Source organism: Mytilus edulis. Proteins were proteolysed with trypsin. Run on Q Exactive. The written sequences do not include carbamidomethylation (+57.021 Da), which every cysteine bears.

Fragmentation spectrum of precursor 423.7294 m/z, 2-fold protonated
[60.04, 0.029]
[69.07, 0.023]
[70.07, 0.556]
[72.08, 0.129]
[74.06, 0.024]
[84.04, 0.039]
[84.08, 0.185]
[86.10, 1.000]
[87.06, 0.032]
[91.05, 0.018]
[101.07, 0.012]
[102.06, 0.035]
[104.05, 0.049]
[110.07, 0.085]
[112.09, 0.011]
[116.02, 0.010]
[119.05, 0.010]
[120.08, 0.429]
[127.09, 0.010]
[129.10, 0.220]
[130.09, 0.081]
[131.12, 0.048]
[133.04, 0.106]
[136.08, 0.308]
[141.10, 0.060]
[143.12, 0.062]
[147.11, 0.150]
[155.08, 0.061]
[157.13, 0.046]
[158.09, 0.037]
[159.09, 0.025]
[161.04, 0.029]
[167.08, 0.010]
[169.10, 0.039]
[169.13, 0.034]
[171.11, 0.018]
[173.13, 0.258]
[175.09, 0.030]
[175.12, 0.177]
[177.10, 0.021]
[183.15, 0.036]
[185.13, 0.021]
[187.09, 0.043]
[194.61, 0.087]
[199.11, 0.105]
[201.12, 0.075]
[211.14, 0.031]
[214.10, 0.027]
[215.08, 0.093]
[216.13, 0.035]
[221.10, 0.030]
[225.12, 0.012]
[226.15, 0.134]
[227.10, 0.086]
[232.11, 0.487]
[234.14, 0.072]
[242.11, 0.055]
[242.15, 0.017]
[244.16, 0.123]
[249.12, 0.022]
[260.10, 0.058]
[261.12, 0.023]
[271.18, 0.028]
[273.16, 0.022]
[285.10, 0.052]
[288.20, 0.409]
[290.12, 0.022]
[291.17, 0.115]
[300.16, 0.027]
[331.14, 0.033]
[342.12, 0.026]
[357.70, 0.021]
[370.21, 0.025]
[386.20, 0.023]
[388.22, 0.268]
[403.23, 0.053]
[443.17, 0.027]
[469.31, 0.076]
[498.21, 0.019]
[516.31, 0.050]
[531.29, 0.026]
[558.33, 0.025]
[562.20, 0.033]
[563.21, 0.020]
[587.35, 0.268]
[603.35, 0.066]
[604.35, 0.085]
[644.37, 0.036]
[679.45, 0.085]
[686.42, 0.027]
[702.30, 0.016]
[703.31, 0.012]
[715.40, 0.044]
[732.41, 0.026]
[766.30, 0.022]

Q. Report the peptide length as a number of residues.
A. Residues: 7.

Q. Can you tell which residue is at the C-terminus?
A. Arginine (R)

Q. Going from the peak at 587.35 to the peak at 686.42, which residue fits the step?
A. That is a gap of 99.07, so it matches valine (V) (residue mass 99.07).

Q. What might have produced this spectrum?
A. CVAIDLR, probability 99%

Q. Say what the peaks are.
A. 86.10 [imm(L/I)], 232.11 [a2], 288.20 [y2], 587.35 [y5], 175.12 [y1], 72.08 [imm(V)], 133.04 [a1], 260.10 [b2], 403.23 [y3], 516.31 [y4], 158.09 [y1-NH3], 331.14 [b3], 271.18 [y2-NH3], 300.16 [internal AID], 686.42 [y6], 386.20 [y3-NH3], 112.09 [imm(R-NH3)]